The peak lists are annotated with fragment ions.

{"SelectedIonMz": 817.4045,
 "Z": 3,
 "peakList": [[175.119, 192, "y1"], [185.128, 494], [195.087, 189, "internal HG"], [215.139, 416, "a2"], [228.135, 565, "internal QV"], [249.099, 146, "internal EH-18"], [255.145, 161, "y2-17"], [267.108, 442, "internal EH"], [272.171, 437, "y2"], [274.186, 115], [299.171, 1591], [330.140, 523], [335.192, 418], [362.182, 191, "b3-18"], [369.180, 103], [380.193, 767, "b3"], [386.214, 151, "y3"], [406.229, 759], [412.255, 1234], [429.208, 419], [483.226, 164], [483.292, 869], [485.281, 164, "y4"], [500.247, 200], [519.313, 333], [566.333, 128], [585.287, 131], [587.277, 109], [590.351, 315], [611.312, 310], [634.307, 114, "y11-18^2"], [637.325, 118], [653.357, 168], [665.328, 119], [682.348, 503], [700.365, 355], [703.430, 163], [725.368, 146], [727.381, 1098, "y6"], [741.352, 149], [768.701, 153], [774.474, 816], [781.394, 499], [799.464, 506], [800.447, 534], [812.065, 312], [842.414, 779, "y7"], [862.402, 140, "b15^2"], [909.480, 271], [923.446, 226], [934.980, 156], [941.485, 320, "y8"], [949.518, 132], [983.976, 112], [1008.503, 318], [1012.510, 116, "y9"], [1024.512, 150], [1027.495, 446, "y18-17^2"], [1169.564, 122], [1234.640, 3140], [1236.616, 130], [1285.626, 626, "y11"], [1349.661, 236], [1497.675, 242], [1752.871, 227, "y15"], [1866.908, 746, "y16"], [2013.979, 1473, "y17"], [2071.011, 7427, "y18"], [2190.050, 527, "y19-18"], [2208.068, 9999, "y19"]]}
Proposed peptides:
* IEHGFNVRPDLC[+57.0215]AVDNQVNPR, 0.99
Explained intensity: 61% | Bond coverage: 14 of 20 | Source protein: 2-amino-3-carboxymuconate-6-semialdehyde decarboxylase (NEMVEDRAFT_v1g126268, A7SPM0) | Location: 239-259 | Protein's organism: Nematostella vectensis | Stretches of unproven order: I1-E2, V7-D10, L11-C12, N16-Q17

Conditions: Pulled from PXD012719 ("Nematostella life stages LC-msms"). Biological source: Nematostella vectensis. Digestion protease: trypsin. The mass spectrometer used for acquisition was Q Exactive. Fragments with a clear isotope pattern were recalculated as singly charged ions.